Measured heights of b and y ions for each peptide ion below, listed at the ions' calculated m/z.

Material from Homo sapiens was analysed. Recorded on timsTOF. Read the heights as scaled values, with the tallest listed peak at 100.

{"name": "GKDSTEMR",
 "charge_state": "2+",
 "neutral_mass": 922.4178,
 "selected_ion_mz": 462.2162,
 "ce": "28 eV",
 "msms": [[301.151, 29, "b3"], [306.159, 20, "y2"], [536.250, 52, "y4"], [618.273, 35, "b6"], [623.282, 92, "y5"], [738.309, 100, "y6"]]}

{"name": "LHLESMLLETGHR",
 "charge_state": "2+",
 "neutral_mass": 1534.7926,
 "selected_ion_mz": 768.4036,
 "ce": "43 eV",
 "msms": [[251.150, 74, "b2"], [364.234, 8, "b3"], [470.247, 59, "y4"], [493.277, 52, "b4"], [580.309, 64, "b5"], [599.290, 68, "y5"], [712.374, 40, "y6"], [824.433, 47, "b7"], [825.458, 100, "y7"], [956.498, 37, "y8"], [1043.530, 59, "y9"], [1172.573, 37, "y10"], [1285.657, 21, "y11"]]}

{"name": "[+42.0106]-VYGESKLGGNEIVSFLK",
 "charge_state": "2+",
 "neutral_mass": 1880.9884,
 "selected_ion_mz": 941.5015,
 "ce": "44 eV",
 "msms": [[260.197, 60, "y2"], [362.171, 65, "b3"], [494.297, 12, "y4"], [578.246, 58, "b5"], [706.341, 42, "b6"], [819.425, 40, "b7"], [876.446, 75, "b8"], [1063.578, 75, "y10"], [1176.553, 100, "b11"], [1176.662, 61, "y11"], [1304.757, 34, "y12"]]}

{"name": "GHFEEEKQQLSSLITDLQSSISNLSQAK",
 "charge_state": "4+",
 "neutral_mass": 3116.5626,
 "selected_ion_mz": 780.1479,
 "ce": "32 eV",
 "msms": [[346.208, 64, "y3"], [433.241, 65, "y4"], [557.252, 51, "b9++"], [581.807, 49, "y11++"], [600.241, 51, "b5"], [613.794, 79, "b10++"], [747.400, 96, "y7"], [813.910, 100, "b14++"], [860.484, 32, "y8"], [921.947, 52, "b16++"], [978.489, 58, "b17++"], [1034.548, 42, "y10"], [1042.518, 52, "b18++"], [1162.606, 20, "y11"], [1390.717, 56, "y13"]]}

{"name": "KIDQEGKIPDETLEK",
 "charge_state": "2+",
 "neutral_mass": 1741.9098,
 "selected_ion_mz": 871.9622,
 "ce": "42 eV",
 "msms": [[242.186, 88, "b2"], [357.213, 9, "b3"], [389.239, 53, "y3"], [485.272, 8, "b4"], [490.287, 41, "y4"], [614.314, 35, "b5"], [619.330, 54, "y5"], [671.336, 64, "b6"], [734.357, 17, "y6"], [799.431, 38, "b7"], [831.409, 100, "y7"], [912.515, 52, "b8"], [944.494, 65, "y8"], [1124.595, 23, "b10"], [1354.685, 35, "b12"]]}

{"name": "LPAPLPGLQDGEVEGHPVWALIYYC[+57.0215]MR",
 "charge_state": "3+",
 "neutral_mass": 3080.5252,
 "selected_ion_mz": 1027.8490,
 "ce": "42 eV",
 "msms": [[379.234, 55, "b4"], [492.318, 60, "b5"], [629.253, 8, "y4"], [887.535, 30, "b9"], [905.401, 30, "y6"], [1018.485, 100, "y7"], [1400.683, 70, "y24++"], [1471.723, 39, "y11"]]}

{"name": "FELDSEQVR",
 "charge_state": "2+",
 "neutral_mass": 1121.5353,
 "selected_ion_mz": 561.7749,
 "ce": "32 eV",
 "msms": [[277.118, 36, "b2"], [390.202, 37, "b3"], [402.246, 17, "y3"], [531.289, 24, "y4"], [618.321, 67, "y5"], [733.348, 66, "y6"], [846.432, 100, "y7"], [948.431, 9, "b8"], [975.474, 30, "y8"]]}

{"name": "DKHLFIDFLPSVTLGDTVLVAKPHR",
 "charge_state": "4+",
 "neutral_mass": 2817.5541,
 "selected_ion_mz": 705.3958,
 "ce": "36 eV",
 "msms": [[381.188, 59, "b3"], [409.231, 57, "y3"], [435.229, 53, "b7++"], [494.272, 77, "b4"], [508.764, 46, "b8++"], [510.819, 100, "y9++"], [537.326, 35, "y4"], [596.844, 63, "y11++"], [608.363, 87, "y5"], [641.341, 42, "b5"], [653.385, 46, "y12++"], [703.909, 67, "y13++"], [706.882, 7, "b12++"], [707.431, 58, "y6"], [754.425, 77, "b6"], [796.960, 62, "y15++"], [820.515, 91, "y7"], [845.486, 43, "y16++"], [869.452, 47, "b7"], [1016.520, 56, "b8"], [1020.631, 56, "y9"], [1129.604, 52, "b9"], [1192.680, 41, "y11"]]}

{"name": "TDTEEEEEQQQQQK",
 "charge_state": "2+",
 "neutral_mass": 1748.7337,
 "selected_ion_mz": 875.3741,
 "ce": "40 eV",
 "msms": [[318.130, 39, "b3"], [403.230, 64, "y3"], [531.289, 66, "y4"], [576.215, 100, "b5"], [787.406, 41, "y6"], [1045.491, 26, "y8"], [1174.533, 28, "y9"]]}

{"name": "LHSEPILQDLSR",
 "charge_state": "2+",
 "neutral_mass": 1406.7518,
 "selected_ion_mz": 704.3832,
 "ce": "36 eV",
 "msms": [[251.150, 54, "b2"], [338.182, 72, "b3"], [375.235, 100, "y3"], [467.225, 59, "b4"], [490.262, 49, "y4"], [618.321, 66, "y5"], [731.405, 51, "y6"], [790.446, 55, "b7"], [941.541, 48, "y8"], [1033.531, 58, "b9"], [1070.584, 48, "y9"], [1157.616, 63, "y10"]]}